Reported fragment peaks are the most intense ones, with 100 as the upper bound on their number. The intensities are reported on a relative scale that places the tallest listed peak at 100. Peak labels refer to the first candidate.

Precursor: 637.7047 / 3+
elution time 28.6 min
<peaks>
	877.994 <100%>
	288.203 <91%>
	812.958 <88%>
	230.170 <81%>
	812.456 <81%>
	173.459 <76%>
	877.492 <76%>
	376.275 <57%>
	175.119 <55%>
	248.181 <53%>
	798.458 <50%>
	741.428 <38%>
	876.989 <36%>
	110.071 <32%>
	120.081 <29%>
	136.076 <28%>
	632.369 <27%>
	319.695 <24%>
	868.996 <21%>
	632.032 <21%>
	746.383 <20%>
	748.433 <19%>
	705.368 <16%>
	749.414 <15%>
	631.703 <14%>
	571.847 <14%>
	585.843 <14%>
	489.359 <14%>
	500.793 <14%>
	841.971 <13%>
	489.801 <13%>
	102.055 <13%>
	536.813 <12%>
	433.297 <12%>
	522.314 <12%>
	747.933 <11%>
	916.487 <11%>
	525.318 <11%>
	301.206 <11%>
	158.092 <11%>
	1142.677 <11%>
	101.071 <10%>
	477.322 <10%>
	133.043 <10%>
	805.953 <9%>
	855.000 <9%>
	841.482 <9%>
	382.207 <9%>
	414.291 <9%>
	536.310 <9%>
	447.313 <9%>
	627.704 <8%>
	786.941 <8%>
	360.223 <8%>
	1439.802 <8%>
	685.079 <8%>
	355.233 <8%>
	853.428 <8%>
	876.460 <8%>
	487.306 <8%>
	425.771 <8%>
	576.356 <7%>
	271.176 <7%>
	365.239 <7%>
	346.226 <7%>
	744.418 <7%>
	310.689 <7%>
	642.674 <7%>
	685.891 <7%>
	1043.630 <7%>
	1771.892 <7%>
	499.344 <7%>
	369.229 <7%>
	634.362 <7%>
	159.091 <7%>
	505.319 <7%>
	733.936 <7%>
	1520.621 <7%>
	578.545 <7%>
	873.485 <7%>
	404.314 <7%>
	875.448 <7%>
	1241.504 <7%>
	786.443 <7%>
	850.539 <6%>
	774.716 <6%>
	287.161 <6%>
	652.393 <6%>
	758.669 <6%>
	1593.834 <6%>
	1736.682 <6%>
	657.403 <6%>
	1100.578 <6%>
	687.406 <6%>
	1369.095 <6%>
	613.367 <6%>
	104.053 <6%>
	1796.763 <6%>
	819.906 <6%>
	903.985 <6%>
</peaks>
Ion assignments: nothing assigned
Suggested sequence: unidentified
Neutral mass: 1910.092 Da

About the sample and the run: The sample derives from Homo sapiens. Conditions of this sample: material: sperm from semen; clinical group: normal. Cleaved with trypsin. Fragmentation was carried out by HCD, with Orbitrap Fusion as the instrument.